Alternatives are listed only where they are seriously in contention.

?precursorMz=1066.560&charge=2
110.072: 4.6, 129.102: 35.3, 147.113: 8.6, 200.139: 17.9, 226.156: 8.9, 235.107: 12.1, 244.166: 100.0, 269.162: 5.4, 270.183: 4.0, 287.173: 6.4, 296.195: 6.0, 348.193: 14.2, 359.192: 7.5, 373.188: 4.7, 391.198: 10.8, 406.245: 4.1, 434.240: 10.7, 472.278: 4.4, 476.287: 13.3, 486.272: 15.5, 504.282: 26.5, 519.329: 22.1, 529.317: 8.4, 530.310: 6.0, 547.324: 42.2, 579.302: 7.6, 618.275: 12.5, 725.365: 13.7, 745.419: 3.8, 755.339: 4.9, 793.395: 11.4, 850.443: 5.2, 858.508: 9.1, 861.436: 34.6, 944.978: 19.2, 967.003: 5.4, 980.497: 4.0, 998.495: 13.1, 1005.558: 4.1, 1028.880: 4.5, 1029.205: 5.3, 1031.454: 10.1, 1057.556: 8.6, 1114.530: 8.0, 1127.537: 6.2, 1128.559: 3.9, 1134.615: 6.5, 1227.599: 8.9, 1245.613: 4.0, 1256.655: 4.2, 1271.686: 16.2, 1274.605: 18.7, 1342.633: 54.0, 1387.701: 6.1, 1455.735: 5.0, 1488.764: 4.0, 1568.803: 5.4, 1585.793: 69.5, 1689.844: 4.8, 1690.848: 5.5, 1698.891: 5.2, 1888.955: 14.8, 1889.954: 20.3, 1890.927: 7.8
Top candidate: AKSFLPTIFEHPYEIDPK
Estimated probability: 0.99
Chemical formula: C102H150N22O28
Theoretical neutral mass: 2131.0990 Da
Explained intensity: 73%
Observed mass: 2131.105 Da
Ion assignments:
Imm-H	110.07
y1-H2O	129.10
y1	147.11
b2	200.14
y2-H2O	226.16
int(SF)	235.11
y2	244.17
b3-H2O	269.16
b3	287.17
int(SFL)	348.19
y3	359.19
a4	406.25
b4	434.24
y4	472.28
int(KSFL)	476.29
a5	519.33
b5-H2O	529.32
b5	547.32
int(PYEID)	618.28
int(PTIFEH)	725.37
b7	745.42
y13 2+	793.40
b8	858.51
y7	861.44
b16 2+	944.98
y16 2+	967.00
y8-H2O	980.50
y8	998.50
prec-H2O 2+	1057.56
y9	1127.54
b10	1134.62
b11	1271.69
y10	1274.61
y11	1387.70
y13	1585.79
y14	1698.89
b16	1888.96
b16 iso1	1889.95

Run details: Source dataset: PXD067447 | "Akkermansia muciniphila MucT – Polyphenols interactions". Sample origin: Akkermansia muciniphila ATCC BAA-835. The sample: strain: MucT (ATCC BAA-835); material: cells; medium: basal medium; treatment: vehicle control; time: 12 h. Peptides were produced with trypsin as the protease. Acquired on Orbitrap Exploris 480 with HCD.